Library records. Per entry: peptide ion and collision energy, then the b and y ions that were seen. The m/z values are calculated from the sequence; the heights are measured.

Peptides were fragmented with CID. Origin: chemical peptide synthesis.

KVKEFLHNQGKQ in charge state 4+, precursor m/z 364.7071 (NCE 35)
  138.089 (1) y_2++
  147.076 (36) y_1
  166.600 (2) y_3++
  178.636 (1) b_3++
  211.464 (13) b_5+++
  228.171 (8) b_2
  230.629 (22) y_4++
  237.789 (2) y_6+++
  243.158 (16) b_4++
  249.158 (13) b_6+++
  275.171 (4) y_2
  275.484 (4) y_7+++
  287.651 (68) y_5++
  294.845 (13) b_7+++
  316.692 (8) b_5++
  324.507 (21) y_8+++
  332.193 (133) y_3
  356.180 (999) y_6++
  356.266 (999) b_3
  367.521 (1) y_9+++
  373.234 (3) b_6++
  375.545 (7) b_9+++
  394.552 (8) b_10+++
  410.219 (31) y_10+++
  412.722 (27) y_7++
  437.251 (110) b_11+++
  441.763 (60) b_7++
  443.242 (205) y_11+++
  460.251 (18) y_4
  485.308 (5) b_4
  486.257 (38) y_8++
  498.785 (13) b_8++
  550.778 (28) y_9++
  562.814 (3) b_9++
  574.294 (13) y_5
  591.325 (16) b_10++
  614.825 (3) y_10++
  632.377 (1) b_5
  655.372 (13) b_11++
  664.359 (1) y_11++
  711.353 (1) y_6
  745.461 (1) b_6
  824.437 (1) y_7

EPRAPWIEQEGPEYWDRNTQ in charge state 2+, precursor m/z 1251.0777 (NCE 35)
  362.167 (1) y_3
  383.204 (1) b_3
  454.241 (1) b_4
  518.268 (71) y_4
  551.294 (1) b_5
  633.281 (3) y_10++
  633.295 (3) y_5
  737.373 (1) b_6
  760.362 (1) b_13++
  761.831 (1) y_12++
  819.374 (3) y_6
  826.353 (1) y_13++
  841.894 (1) b_14++
  850.457 (15) b_7
  934.934 (2) b_15++
  975.935 (1) y_15++
  979.500 (14) b_8
  982.438 (33) y_7
  992.447 (1) b_16++
  1024.461 (3) y_16++
  1059.979 (2) y_17++
  1070.498 (6) b_17++
  1107.558 (21) b_9
  1111.480 (2) y_8
  1138.030 (93) y_18++
  1178.043 (62) b_19++
  1186.556 (999) y_19++
  1208.533 (8) y_9
  1236.601 (10) b_10
  1265.555 (60) y_10
  1293.622 (4) b_11
  1390.675 (6) b_12
  1394.597 (5) y_11
  1519.718 (13) b_13
  1522.656 (21) y_12
  1651.698 (4) y_13
  1682.781 (2) b_14
  1764.782 (3) y_14
  1868.860 (2) b_15
  1950.862 (1) y_15
  1983.887 (23) b_16

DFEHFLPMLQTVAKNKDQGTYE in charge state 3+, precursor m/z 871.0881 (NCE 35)
  263.103 (14) b_2
  265.106 (8) b_4++
  311.124 (69) y_2
  392.145 (13) b_3
  395.182 (15) b_6++
  412.171 (24) y_3
  443.708 (32) b_7++
  469.193 (35) y_4
  509.229 (62) b_8++
  529.204 (214) b_4
  541.759 (41) y_9++
  565.771 (62) b_9++
  577.278 (80) y_10++
  597.251 (260) y_5
  626.812 (79) y_11++
  629.800 (67) b_10++
  676.273 (448) b_5
  677.336 (322) y_12++
  680.324 (190) b_11++
  712.278 (90) y_6
  729.858 (76) b_12++
  741.365 (666) y_13++
  765.376 (81) b_13++
  789.357 (929) b_6
  797.907 (141) y_14++
  829.424 (98) b_14++
  840.373 (150) y_7
  886.409 (89) b_7
  886.445 (89) b_15++
  911.954 (999) y_16++
  950.493 (158) b_16++
  954.416 (334) y_8
  968.496 (951) y_17++
  1008.006 (290) b_17++
  1017.450 (275) b_8
  1042.030 (964) y_18++
  1072.036 (58) b_18++
  1082.511 (208) y_9
  1100.546 (117) b_19++
  1110.560 (297) y_19++
  1130.534 (194) b_9
  1151.070 (52) b_20++
  1153.548 (328) y_10
  1232.602 (39) b_21++
  1248.615 (11) y_21++
  1252.617 (88) y_11
  1258.593 (83) b_10
  1353.664 (75) y_12
  1359.640 (26) b_11
  1458.709 (40) b_12
  1481.723 (19) y_13
  1529.746 (44) b_13
  1594.807 (5) y_14
  1657.841 (5) b_14
  1725.848 (1) y_15
  1822.900 (4) y_16

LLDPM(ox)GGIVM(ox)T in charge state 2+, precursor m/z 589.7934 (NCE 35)
  227.175 (76) b_2
  267.101 (413) y_2
  342.202 (441) b_3
  366.169 (671) y_3
  439.255 (11) b_4
  479.253 (166) y_4
  536.275 (121) y_5
  586.291 (1) b_5
  593.296 (1) y_6
  643.312 (127) b_6
  700.333 (258) b_7
  740.332 (17) y_7
  813.417 (999) b_8
  837.384 (463) y_8
  912.486 (882) b_9
  952.411 (33) y_9
  1059.521 (186) b_10
  1065.495 (1) y_10

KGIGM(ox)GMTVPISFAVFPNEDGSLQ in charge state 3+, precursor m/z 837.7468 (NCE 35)
  260.160 (21) y_2
  299.208 (6) b_3
  346.167 (7) b_7++
  347.193 (7) y_3
  356.229 (8) b_4
  404.214 (20) y_4
  446.225 (24) b_9++
  503.265 (20) b_5
  519.241 (43) y_5
  551.293 (21) b_11++
  560.286 (21) b_6
  594.809 (14) b_12++
  648.284 (22) y_6
  668.344 (43) b_13++
  691.327 (78) b_7
  703.862 (93) b_14++
  753.396 (444) b_15++
  762.326 (116) y_7
  792.374 (96) b_8
  826.931 (178) b_16++
  859.379 (269) y_8
  875.457 (20) b_17++
  891.443 (187) b_9
  932.478 (48) b_18++
  988.495 (86) b_10
  997.000 (105) b_19++
  1006.448 (395) y_9
  1054.513 (45) b_20++
  1083.024 (27) b_21++
  1101.579 (50) b_11
  1105.516 (79) y_10
  1126.540 (279) b_22++
  1176.553 (35) y_11
  1183.082 (999) b_23++
  1188.612 (20) b_12
  1323.622 (13) y_12
  1335.680 (5) b_13
  1406.717 (3) b_14
  1410.654 (16) y_13
  1505.786 (4) b_15
  1523.738 (1) y_14
  1620.790 (16) y_15
  1652.854 (3) b_16

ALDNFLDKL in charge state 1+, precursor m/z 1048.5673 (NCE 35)
  300.155 (6) b_3
  375.224 (233) y_3
  414.198 (69) b_4
  488.308 (157) y_4
  561.267 (699) b_5
  635.376 (177) y_5
  674.351 (478) b_6
  749.419 (877) y_6
  789.378 (709) b_7
  864.446 (292) y_7
  917.473 (999) b_8
  977.530 (19) y_8

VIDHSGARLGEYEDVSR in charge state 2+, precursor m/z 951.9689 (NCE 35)
  328.187 (2) b_3
  361.219 (124) y_3
  465.246 (3) b_4
  475.264 (2) b_9++
  476.246 (36) y_4
  477.712 (11) y_8++
  534.254 (4) y_9++
  552.278 (5) b_5
  568.296 (6) b_11++
  605.289 (6) y_5
  609.299 (4) b_6
  612.304 (7) y_10++
  647.823 (6) y_11++
  649.828 (6) b_12++
  676.334 (9) y_12++
  680.336 (7) b_7
  714.349 (9) b_13++
  719.850 (12) y_13++
  768.352 (81) y_6
  771.863 (22) b_14++
  788.379 (999) y_14++
  821.397 (8) b_15++
  836.437 (31) b_8
  845.893 (15) y_15++
  864.913 (8) b_16++
  897.395 (2) y_7
  902.435 (2) y_16++
  954.416 (4) y_8
  1006.543 (5) b_10
  1067.500 (29) y_9
  1135.585 (40) b_11
  1223.601 (2) y_10
  1294.639 (1) y_11
  1298.649 (2) b_12
  1351.660 (3) y_12
  1427.691 (21) b_13
  1438.692 (5) y_13
  1542.718 (110) b_14
  1641.787 (6) b_15
  1728.819 (2) b_16

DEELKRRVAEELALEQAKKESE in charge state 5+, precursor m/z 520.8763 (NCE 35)
  148.060 (4) y_1
  207.447 (1) y_5+++
  231.126 (1) y_6+++
  235.092 (17) y_2
  245.077 (63) b_2
  257.805 (5) b_6+++
  273.812 (1) y_7+++
  308.153 (1) b_5++
  310.666 (6) y_5++
  346.185 (16) y_6++
  354.521 (53) y_9+++
  364.135 (5) y_3
  366.540 (7) b_9+++
  374.119 (16) b_3
  378.200 (60) y_10+++
  386.203 (2) b_6++
  409.554 (22) b_10+++
  410.214 (94) y_7++
  415.894 (58) y_11+++
  452.569 (126) b_11+++
  464.254 (9) b_7++
  474.735 (238) y_8++
  487.203 (27) b_4
  492.230 (73) y_4
  513.788 (181) b_8++
  513.942 (181) b_13+++
  525.602 (3) y_14+++
  531.277 (605) y_9++
  549.307 (22) b_9++
  551.637 (18) b_14+++
  566.796 (761) y_10++
  594.651 (42) b_15+++
  610.658 (12) y_16+++
  613.828 (104) b_10++
  620.325 (102) y_5
  623.338 (223) y_11++
  637.337 (11) b_16+++
  661.016 (41) b_17+++
  662.692 (4) y_17+++
  678.349 (999) b_11++
  687.859 (26) y_12++
  691.362 (45) y_6
  703.715 (9) b_18+++
  734.891 (444) b_12++
  743.085 (9) y_19+++
  746.413 (4) b_19+++
  752.380 (13) y_13++
  770.410 (217) b_13++
  771.400 (49) b_6
  786.099 (1) y_20+++
  787.899 (5) y_14++
  789.427 (2) b_20+++
  818.438 (16) b_21+++
  819.421 (24) y_7
  826.952 (62) b_14++
  829.113 (5) y_21+++
  837.433 (1) y_15++
  891.473 (6) b_15++
  915.484 (1) y_16++
  927.501 (1) b_7
  948.463 (9) y_8
  955.503 (2) b_16++
  991.021 (1) b_17++
  993.534 (1) y_17++
  1026.569 (1) b_8
  1055.069 (1) b_18++
  1097.606 (1) b_9
  1183.637 (1) b_20++

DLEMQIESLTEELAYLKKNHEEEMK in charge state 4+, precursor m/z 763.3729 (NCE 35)
  229.118 (373) b_2
  268.118 (5) y_6+++
  278.153 (85) y_2
  358.161 (823) b_3
  391.529 (9) y_9+++
  401.674 (24) y_6++
  407.196 (25) y_3
  429.224 (15) y_10+++
  458.695 (39) y_7++
  483.578 (26) y_11+++
  489.201 (317) b_4
  507.257 (24) y_12+++
  522.743 (41) y_8++
  536.238 (68) y_4
  586.790 (60) y_9++
  617.260 (295) b_5
  643.332 (97) y_10++
  664.663 (203) y_16+++
  665.281 (137) y_5
  702.358 (897) y_17+++
  712.370 (136) b_18+++
  724.864 (125) y_11++
  730.344 (447) b_6
  731.368 (567) y_18+++
  760.382 (1) y_12++
  774.383 (52) y_19+++
  816.924 (267) y_13++
  859.387 (183) b_7
  881.446 (276) y_14++
  916.383 (92) y_7
  925.113 (227) b_23+++
  946.419 (379) b_8
  968.793 (83) b_24+++
  979.152 (59) y_24+++
  996.491 (523) y_16++
  1004.003 (46) b_17++
  1044.478 (68) y_8
  1053.033 (296) y_17++
  1059.503 (32) b_9
  1096.549 (852) y_18++
  1161.070 (936) y_19++
  1172.573 (8) y_9
  1193.602 (11) b_20++
  1217.612 (999) y_20++
  1281.641 (151) y_21++
  1285.657 (9) y_10
  1289.593 (3) b_11
  1347.162 (4) y_22++
  1387.166 (1) b_23++
  1411.683 (2) y_23++
  1418.635 (2) b_12
  1448.720 (1) y_11
  1519.757 (5) y_12
  1602.757 (1) b_14
  1632.841 (1) y_13
  1761.884 (1) y_14
  1765.820 (2) b_15

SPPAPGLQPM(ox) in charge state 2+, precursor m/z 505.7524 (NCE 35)
  166.053 (819) y_1
  185.092 (234) b_2
  263.106 (800) y_2
  282.145 (99) b_3
  353.182 (661) b_4
  391.165 (421) y_3
  450.235 (431) b_5
  507.256 (7) b_6
  561.270 (83) y_5
  620.340 (490) b_7
  658.323 (691) y_6
  729.360 (106) y_7
  748.399 (751) b_8
  826.413 (999) y_8
  845.452 (713) b_9
  923.466 (3) y_9

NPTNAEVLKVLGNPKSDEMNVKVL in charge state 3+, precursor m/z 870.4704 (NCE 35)
  286.692 (10) y_5++
  313.151 (24) b_3
  352.212 (5) y_6++
  359.265 (80) y_3
  416.733 (2) y_7++
  427.194 (48) b_4
  458.334 (30) y_4
  474.247 (14) y_8++
  484.264 (43) b_9++
  498.231 (86) b_5
  572.377 (32) y_5
  581.810 (36) y_10++
  590.340 (23) b_11++
  627.273 (84) b_6
  630.337 (117) y_11++
  675.872 (62) b_13++
  687.358 (42) y_12++
  703.417 (110) y_6
  715.869 (98) y_13++
  724.399 (68) b_14++
  726.342 (105) b_7
  772.411 (71) y_14++
  788.446 (279) b_15++
  821.945 (461) y_15++
  832.460 (575) y_7
  839.426 (427) b_8
  885.993 (54) y_16++
  889.476 (143) b_17++
  942.535 (70) y_17++
  947.487 (65) y_8
  953.997 (94) b_18++
  967.521 (50) b_9
  992.069 (117) y_18++
  1019.517 (79) b_19++
  1034.519 (86) y_9
  1056.590 (161) y_19++
  1066.589 (82) b_10
  1076.539 (352) b_20++
  1092.109 (210) y_20++
  1126.073 (999) b_21++
  1149.130 (360) y_21++
  1162.614 (43) y_10
  1179.673 (115) b_11
  1190.120 (374) b_22++
  1199.654 (128) y_22++
  1236.695 (50) b_12
  1239.655 (56) b_23++
  1259.666 (26) y_11
  1350.738 (87) b_13
  1373.709 (21) y_12
  1430.731 (34) y_13
  1543.815 (21) y_14
  1642.883 (11) y_15

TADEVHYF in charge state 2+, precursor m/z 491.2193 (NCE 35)
  166.086 (58) y_1
  173.092 (221) b_2
  283.142 (1) y_4++
  288.119 (65) b_3
  327.148 (13) b_6++
  329.150 (64) y_2
  347.663 (2) y_5++
  405.177 (27) y_6++
  408.680 (84) b_7++
  417.162 (132) b_4
  440.695 (29) y_7++
  466.208 (121) y_3
  516.230 (33) b_5
  565.277 (135) y_4
  653.289 (72) b_6
  694.320 (100) y_5
  809.346 (999) y_6
  816.352 (65) b_7
  880.384 (34) y_7

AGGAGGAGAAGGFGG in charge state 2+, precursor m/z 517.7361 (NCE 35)
  186.087 (43) b_3
  257.124 (81) b_4
  280.129 (123) y_3
  314.146 (71) b_5
  337.151 (119) y_4
  371.167 (171) b_6
  394.172 (576) y_5
  442.204 (999) b_7
  465.209 (507) y_6
  499.226 (835) b_8
  536.246 (76) y_7
  570.263 (309) b_9
  593.268 (349) y_8
  641.300 (566) b_10
  664.305 (115) y_9
  698.322 (187) b_11
  721.326 (98) y_10
  755.343 (166) b_12
  778.348 (479) y_11
  849.385 (38) y_12
  902.411 (520) b_13
  906.406 (15) y_13
  959.433 (2) b_14
  963.428 (13) y_14